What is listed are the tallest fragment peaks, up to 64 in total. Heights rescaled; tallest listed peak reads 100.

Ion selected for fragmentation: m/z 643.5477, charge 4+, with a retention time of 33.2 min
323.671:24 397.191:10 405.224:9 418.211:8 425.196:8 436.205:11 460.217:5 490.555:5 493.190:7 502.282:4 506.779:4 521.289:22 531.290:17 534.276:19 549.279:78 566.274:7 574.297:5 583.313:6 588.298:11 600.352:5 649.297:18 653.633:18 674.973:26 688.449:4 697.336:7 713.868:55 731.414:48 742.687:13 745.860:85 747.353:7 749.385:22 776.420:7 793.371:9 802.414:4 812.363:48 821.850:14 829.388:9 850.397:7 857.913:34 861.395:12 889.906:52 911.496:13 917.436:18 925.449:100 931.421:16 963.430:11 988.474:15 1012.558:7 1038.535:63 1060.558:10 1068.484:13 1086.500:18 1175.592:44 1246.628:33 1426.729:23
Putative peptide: SGHPGLPM[Oxidation]GC[Carbamidomethyl]APM[Oxidation]AHILYDEVMR
Assignment confidence: 99%
Theoretical neutral mass: 2570.1538 Da | Explained intensity: 73% | Bond coverage: 15 of 22 | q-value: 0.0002 | Measured neutral mass: 2570.162 Da
Ion assignments:
323.671 24 b7(2+)
397.191 10 b8(2+)
405.224 9 y3
418.211 8 unknown
425.196 8 unknown
436.205 11 unknown
460.217 5 unknown
490.555 5 unknown
493.190 7 unknown
502.282 4 unknown
506.779 4 unknown
521.289 22 a6
531.290 17 unknown
534.276 19 y4
549.279 78 b6
566.274 7 int(PM[Oxidation]AHI)
574.297 5 unknown
583.313 6 unknown
588.298 11 y9(2+)
600.352 5 unknown
649.297 18 y5
653.633 18 unknown
674.973 26 y17(3+)
688.449 4 unknown
697.336 7 y11(2+)
713.868 55 y12-CH4SO(2+)
731.414 48 unknown
742.687 13 unknown
745.860 85 y12(2+)
747.353 7 unknown
749.385 22 unknown
776.420 7 unknown
793.371 9 b8
802.414 4 unknown
812.363 48 y6
821.850 14 unknown
829.388 9 unknown
850.397 7 b9
857.913 34 y15-CH4SO(2+)
861.395 12 y14(2+)
889.906 52 y15(2+)
911.496 13 unknown
917.436 18 unknown
925.449 100 y7
931.421 16 y16-CH4SO(2+)
963.430 11 y16(2+)
988.474 15 unknown
1012.558 7 unknown
1038.535 63 y8
1060.558 10 unknown
1068.484 13 y18(2+)
1086.500 18 unknown
1175.592 44 y9
1246.628 33 y10
1426.729 23 y12-CH4SO

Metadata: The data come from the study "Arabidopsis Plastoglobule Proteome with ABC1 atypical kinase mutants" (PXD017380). This one is from Arabidopsis thaliana. The protease used was trypsin. Source instrument: Q Exactive.